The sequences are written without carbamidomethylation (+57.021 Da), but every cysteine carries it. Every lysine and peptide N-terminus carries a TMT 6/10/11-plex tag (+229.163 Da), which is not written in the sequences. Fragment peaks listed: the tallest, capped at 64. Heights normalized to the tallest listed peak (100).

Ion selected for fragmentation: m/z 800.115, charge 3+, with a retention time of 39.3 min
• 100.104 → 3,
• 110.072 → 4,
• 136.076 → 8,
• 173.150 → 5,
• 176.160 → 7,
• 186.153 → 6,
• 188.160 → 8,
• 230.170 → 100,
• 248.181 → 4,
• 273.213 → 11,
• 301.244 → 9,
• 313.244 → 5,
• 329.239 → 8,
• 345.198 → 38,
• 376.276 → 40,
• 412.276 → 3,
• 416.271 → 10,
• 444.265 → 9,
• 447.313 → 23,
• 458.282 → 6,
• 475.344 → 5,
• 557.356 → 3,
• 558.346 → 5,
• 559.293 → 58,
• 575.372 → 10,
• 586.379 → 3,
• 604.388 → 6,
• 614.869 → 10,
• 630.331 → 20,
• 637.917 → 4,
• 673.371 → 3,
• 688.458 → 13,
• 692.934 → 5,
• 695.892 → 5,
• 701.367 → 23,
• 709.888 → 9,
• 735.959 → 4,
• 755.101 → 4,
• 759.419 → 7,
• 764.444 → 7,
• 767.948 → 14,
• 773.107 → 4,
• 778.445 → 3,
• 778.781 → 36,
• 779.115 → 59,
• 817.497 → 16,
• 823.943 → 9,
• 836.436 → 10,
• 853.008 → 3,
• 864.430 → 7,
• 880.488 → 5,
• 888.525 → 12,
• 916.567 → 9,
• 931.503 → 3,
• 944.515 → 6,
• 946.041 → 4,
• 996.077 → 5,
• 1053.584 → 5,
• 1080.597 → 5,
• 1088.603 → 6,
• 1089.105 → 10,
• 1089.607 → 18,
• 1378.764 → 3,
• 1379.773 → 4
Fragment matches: 376.276 = y1 +K | 447.313 = y2 +A | 575.372 = y3 +Q | 688.458 = y4 +L | 817.497 = y5 +E | 916.567 = y6 +V | 767.948 = y9++ +M(ox)NK | 345.198 = b1 +D | 444.265 = b2 +V | 559.293 = b3 +D | 630.331 = b4 +A | 701.367 = b5 +A | 864.430 = b6 +Y | 558.346 = y3-NH3 | 735.959 = y9-CH4SO++ | 416.271 = a2 | 673.371 = a5 | 836.436 = a6 | 778.781 = precursor-CH4SO+++ | 586.379 = int KVE | 136.076 = imm. Y | 230.170 = cleaved tag | 779.115 = precursor-CH4SO+++ isotope
Call: DVDAAYM(ox)NKVELQAK (confident, 99%)
Modified residues: oxidation on M7
Calculated monoisotopic mass: 2397.3182 Da
Explained intensity: 68%
Order taken from the database: M7-K9

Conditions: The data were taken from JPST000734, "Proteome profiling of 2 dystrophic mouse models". The analysed material came from Mus musculus. Sample conditions: strain: C57BL/6 background; material: tibialis anterior muscle; health: mixed: healthy and Duchenne muscular dystrophy models; time: 80 weeks of age; multiplexed genotypes: wild type, mdx, mdx52 (3 mice each); fraction: IEF fraction 47. Proteins were digested with trypsin. The instrument in this experiment was Q Exactive; ions were fragmented by HCD.